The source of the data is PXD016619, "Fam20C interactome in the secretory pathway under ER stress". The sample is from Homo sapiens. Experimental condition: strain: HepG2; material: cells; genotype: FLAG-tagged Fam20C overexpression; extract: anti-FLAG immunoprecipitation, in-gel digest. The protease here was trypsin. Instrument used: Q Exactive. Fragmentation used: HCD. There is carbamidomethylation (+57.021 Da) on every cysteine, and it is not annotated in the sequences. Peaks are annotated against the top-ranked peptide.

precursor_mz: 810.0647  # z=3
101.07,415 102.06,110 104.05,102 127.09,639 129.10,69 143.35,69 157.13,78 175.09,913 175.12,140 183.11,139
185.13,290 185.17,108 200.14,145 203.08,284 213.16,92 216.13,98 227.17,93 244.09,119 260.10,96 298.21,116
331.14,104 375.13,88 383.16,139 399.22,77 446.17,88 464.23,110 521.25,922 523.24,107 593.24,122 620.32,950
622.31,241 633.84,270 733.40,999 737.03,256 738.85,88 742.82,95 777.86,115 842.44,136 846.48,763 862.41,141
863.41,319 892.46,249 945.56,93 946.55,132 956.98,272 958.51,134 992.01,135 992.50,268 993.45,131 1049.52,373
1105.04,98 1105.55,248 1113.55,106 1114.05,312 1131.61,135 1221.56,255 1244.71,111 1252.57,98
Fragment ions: y1 +R at 175.12; y4 +GMT at 464.23; y5 +G at 521.25; y6 +V at 620.32; y7 +L at 733.40; y8 +I at 846.48; y9 +V at 945.56; y11 +GE at 1131.61; y12 +I at 1244.71; y16(2+) at 842.44; y19(2+) +AEV at 992.01; y20(2+) +D at 1049.52; y21(2+) +Q at 1113.55; b2 +AM at 203.08; b3 +Q at 331.14; b4 +D at 446.17; y21-17(2+) at 1105.04; a2 at 175.09; int. VI-28 at 185.17; int. VI at 213.16; int. SK at 216.13; int. IL at 227.17; int. QD at 244.09; int. MQ at 260.10; int. MQD at 375.13; int. IGEV at 399.22; imm Q at 101.07; imm E at 102.06; imm M at 104.05; y19(2+) isotope at 992.50
ID: AMQDAEVSKSDIGEVILVGGMTR, carrying a sodium ion in place of a proton (+21.982 Da) at an undetermined site
P(correct): 0.90
From protein: Stress-70 protein, mitochondrial (HSPA9, P38646); Protein positions: 369-391; Taxon: Homo sapiens; Neutral mass: 2427.172 Da